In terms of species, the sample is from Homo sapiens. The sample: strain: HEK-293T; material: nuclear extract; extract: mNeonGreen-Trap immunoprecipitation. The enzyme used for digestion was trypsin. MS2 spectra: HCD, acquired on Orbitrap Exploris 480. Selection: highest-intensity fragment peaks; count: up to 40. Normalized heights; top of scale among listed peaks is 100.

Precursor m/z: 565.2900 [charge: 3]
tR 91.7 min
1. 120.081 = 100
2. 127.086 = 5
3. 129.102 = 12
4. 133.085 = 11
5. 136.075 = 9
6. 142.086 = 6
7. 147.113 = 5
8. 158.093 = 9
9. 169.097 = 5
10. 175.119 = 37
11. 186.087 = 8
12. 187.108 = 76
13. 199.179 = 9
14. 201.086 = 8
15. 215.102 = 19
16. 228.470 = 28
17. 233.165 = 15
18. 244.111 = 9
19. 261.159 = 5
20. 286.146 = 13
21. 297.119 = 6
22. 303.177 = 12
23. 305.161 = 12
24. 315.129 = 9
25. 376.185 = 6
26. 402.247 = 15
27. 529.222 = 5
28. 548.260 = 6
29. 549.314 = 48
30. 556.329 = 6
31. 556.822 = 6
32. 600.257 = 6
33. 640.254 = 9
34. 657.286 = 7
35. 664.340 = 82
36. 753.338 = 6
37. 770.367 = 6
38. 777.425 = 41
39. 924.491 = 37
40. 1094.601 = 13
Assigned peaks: y_1 at 175.12, y_2 at 303.18, y_3 at 402.25, y_4 at 549.31, y_5 at 664.34, y_6 at 777.43, y_7 at 924.49, y_9 at 1094.60, b_2 at 215.10, b_5 at 529.22, b_6 at 600.26, b_7 at 657.29, b_8 at 770.37, y_1-NH3 at 158.09, b_7-NH3 at 640.25, b_8-NH3 at 753.34, a_2 at 187.11, internal-NA at 186.09, internal-AE at 201.09, internal-LF-CO at 233.17, internal-LF at 261.16, internal-AEN-H2O at 297.12, internal-AEN at 315.13, internal-FID at 376.19, imm F at 120.08
Possible identities:
- DVAENAGLFIDFVQR (0.99)
Theoretical neutral mass: 1692.8471 Da
Precursor mass error: +0.6 ppm
Explained intensity: 80%
Order not shown by the fragments: D1-V2, A3-N5